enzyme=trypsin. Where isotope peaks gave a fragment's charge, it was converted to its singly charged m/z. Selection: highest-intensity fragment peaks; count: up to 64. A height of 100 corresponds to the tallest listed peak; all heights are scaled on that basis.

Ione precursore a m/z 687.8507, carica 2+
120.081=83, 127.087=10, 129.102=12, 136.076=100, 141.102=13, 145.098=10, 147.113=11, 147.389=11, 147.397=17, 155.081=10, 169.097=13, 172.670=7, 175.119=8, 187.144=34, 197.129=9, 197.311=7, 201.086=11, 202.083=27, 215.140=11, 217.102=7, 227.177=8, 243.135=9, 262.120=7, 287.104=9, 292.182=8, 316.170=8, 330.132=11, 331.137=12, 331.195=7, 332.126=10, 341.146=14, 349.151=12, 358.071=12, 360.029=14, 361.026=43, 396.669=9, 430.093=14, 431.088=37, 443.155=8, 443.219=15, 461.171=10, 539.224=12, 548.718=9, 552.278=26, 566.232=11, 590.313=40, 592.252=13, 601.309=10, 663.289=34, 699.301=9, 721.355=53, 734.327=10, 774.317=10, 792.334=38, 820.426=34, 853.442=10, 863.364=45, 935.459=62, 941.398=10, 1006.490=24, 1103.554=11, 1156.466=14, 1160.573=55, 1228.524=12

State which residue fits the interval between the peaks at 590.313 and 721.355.
Gap 131.042: methionine (M), residue mass 131.040.

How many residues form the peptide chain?
A total of 13 residues.

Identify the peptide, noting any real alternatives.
{"LTGPADVMSDLQK": "firm, 99%"}

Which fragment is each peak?
y1-H2O: 129.102
y1: 147.113
a2: 187.144
b2-H2O: 197.129
b2: 215.140
int. GPAD: 341.146
y10²⁺: 552.278
y5: 590.313
y6: 721.355
y7: 820.426
y8: 935.459
y9: 1006.490
y10: 1103.554
y11: 1160.573

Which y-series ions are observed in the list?
y1, y5, y6, y7, y8, y9, y10 and y11.